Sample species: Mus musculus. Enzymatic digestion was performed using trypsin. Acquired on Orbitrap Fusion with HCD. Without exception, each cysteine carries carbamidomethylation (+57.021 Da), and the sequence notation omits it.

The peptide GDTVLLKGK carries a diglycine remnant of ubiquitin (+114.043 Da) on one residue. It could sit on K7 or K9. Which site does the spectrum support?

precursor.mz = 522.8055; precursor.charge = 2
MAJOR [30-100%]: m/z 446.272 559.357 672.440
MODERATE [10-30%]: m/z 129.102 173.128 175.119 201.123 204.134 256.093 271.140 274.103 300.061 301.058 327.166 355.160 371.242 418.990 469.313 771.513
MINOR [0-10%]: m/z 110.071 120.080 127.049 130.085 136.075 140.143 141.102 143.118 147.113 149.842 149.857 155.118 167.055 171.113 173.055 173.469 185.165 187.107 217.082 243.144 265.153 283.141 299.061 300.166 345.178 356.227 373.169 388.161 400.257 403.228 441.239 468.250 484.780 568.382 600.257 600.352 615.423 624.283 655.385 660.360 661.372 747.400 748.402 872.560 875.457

Answer: K7 (GDTVLLK[GG]GK). Placement on K7 fits y1 at 147.113 and y2 at 204.134; placement on K9 does not.

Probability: 0.99
Fragment annotation: 672.440 is y5 | 559.357 is y4 | 446.272 is y3 | 274.103 is b3 | 256.093 is b3-H2O | 771.513 is y6 | 173.128 is internal TV-CO | 129.102 is y1-H2O | 355.160 is b4-H2O | 204.134 is y2 | 469.313 is internal LLK[GG] | 201.123 is internal TV | 147.113 is y1 | 373.169 is b4 | 345.178 is a4 | 130.085 is y1-NH3 | 356.227 is internal LK[GG] | 300.166 is internal K[GG]G | 173.055 is b2 | 872.560 is y7 | 217.082 is internal DT | 568.382 is internal VLLK[GG] | 468.250 is b5-H2O | 187.107 is y2-NH3 | 441.239 is b8-NH3++